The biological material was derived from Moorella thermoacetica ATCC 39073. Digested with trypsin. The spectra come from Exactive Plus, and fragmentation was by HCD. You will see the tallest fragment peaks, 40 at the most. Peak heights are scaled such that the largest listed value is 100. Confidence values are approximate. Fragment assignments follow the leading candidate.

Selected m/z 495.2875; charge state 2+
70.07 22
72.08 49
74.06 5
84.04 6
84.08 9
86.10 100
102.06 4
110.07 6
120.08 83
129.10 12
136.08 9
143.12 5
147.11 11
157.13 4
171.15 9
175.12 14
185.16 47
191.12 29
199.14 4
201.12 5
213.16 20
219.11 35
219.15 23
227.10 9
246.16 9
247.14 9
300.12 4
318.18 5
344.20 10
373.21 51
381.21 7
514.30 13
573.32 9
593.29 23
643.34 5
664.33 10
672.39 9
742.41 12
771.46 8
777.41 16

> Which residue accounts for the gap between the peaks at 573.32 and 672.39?
The gap is 99.07, which matches valine (V), residue mass 99.07.

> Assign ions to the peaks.
147.11 (y1 +K); 373.21 (y3 +PE); 573.32 (y5 +SI); 672.39 (y6 +V); 771.46 (y7 +V); 219.11 (b2 +FA); 318.18 (b3 +V); 129.10 (y1-H2O); 191.12 (a2); 171.15 (internal-VV-CO); 199.14 (internal-VV); 201.12 (internal-SI); 227.10 (internal-PE); 70.07 (imm. P); 72.08 (imm. V); 84.04 (imm. E-H2O); 84.08 (imm. K-NH3); 86.10 (imm. L/I); 102.06 (imm. E); 120.08 (imm. F)

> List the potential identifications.
#1 FAVVSIPEK - 99%

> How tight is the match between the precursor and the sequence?
Expected m/z 495.2869; deviation +1.1 ppm.

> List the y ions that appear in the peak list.
y1, y3, y5, y6 and y7.

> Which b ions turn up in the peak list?
b2 and b3.

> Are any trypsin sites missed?
It has none.